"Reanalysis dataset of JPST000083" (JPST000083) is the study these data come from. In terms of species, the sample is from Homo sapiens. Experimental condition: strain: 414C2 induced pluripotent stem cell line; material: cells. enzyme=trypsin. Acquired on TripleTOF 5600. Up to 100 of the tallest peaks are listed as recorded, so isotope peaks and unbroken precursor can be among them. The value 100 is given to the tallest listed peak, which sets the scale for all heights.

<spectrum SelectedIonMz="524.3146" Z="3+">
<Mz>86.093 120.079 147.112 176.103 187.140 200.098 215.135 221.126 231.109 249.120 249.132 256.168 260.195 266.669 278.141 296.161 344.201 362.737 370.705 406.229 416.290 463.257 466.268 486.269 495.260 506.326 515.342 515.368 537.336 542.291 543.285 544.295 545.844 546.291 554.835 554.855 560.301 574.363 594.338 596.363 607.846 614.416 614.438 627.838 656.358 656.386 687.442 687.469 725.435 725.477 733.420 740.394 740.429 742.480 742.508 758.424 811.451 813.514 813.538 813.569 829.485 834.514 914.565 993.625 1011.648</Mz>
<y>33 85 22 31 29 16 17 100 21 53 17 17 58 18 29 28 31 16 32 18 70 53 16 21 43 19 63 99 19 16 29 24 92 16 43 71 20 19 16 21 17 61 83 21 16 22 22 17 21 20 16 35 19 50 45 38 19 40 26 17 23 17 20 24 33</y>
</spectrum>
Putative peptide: FTITPPTAQVVGVLK
How sure: high, 99%
Formula: C74H123N17O20 | Matched intensity: 49% | Backbone bonds with an ion: 11 of 14 | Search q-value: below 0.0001 | Protein's organism: Homo sapiens | Measured neutral mass: 1569.922 Da
Fragment matches: 221.126 a2, 545.844 y11-H2O++, 120.079 immonium F, 416.290 y4, 515.342 y5, 614.416 y6, 260.195 y2, 249.120 b2, 463.257 b4, 742.480 y7, 554.835 y11++, 813.514 y8, 740.394 b7-H2O, 86.093 immonium L/I, 344.201 b3-H2O, 296.161 int(TPP), 993.625 y10-H2O, 147.112 y1, 596.363 y12-H2O++, 231.109 b2-H2O, 560.301 b5, 914.565 y9, 811.451 b8-H2O, 542.291 b5-H2O